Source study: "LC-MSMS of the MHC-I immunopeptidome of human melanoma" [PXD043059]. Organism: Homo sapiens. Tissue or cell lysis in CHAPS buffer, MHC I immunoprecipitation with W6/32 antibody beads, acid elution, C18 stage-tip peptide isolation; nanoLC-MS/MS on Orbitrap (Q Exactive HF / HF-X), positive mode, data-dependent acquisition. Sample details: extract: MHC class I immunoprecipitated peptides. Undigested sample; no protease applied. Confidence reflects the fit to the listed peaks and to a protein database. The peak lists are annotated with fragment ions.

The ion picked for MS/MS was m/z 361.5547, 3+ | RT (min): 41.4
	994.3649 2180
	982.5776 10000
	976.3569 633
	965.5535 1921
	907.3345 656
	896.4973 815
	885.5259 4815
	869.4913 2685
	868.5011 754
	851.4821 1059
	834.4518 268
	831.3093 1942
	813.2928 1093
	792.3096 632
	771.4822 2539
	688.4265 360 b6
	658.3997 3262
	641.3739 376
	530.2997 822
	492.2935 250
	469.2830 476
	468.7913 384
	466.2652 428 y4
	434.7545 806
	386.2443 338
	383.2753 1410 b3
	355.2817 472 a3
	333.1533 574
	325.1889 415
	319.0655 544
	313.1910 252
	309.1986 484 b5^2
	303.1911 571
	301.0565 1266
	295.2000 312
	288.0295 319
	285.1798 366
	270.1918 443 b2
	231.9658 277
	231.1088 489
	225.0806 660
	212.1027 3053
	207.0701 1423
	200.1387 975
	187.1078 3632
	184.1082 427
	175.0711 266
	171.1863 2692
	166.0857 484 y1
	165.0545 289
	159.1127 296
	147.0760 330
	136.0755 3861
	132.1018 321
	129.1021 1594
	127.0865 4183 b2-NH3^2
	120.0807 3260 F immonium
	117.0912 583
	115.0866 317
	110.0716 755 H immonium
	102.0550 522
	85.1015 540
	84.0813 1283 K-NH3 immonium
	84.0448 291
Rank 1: RLIPHAKTF 95%
Elemental formula: C51H83N15O11
Share of listed intensity explained: 17%
Protein match: Ciliogenesis and planar polarity effector 1 (CPLANE1, Q9H799)
Taxon: Homo sapiens
Observed mass: 1081.642 Da